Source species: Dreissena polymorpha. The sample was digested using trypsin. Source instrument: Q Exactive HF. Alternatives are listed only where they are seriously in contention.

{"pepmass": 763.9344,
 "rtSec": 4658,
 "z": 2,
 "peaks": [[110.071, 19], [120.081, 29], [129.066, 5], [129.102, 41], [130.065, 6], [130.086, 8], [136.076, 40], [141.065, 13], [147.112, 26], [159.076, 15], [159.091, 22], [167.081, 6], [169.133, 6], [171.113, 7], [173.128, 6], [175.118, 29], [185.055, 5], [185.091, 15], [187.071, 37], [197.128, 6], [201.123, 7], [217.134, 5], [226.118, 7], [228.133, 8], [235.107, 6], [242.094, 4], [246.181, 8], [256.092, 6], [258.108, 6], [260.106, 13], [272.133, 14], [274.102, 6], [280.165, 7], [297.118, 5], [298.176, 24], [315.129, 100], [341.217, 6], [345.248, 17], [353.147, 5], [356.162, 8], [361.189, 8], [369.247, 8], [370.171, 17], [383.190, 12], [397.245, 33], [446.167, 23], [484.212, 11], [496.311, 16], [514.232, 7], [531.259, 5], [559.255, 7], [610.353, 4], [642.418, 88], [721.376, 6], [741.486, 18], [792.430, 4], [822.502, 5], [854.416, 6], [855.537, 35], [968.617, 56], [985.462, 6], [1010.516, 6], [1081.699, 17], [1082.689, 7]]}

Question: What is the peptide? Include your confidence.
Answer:
1. GEQMILNVPSIVVK: confident

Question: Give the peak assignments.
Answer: 315.13 (b3), 642.42 (y6), 968.62 (y9), 129.10 (y1-H2O), 187.07 (b2), 855.54 (y8), 397.25 (internal VPSI), 147.11 (y1), 298.18 (internal PSI), 446.17 (b4), 741.49 (y7), 1081.70 (y10), 345.25 (y3), 496.31 (internal PSIVV), 185.09 (internal PS), 159.08 (a2), 260.11 (internal QM), 246.18 (y2), 130.09 (y1-NH3), 228.13 (internal LN), 201.12 (internal SI), 280.17 (internal PSI-H2O), 559.26 (b5), 258.11 (internal EQ), 169.13 (internal VP-CO), 167.08 (internal PS-H2O), 173.13 (internal SI-CO), 341.22 (internal ILN), 197.13 (internal VP), 531.26 (a5), 297.12 (b3-H2O)

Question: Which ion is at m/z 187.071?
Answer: m/z 187.071 corresponds to b2, i.e. the first 2 residues (GE), charge 1+.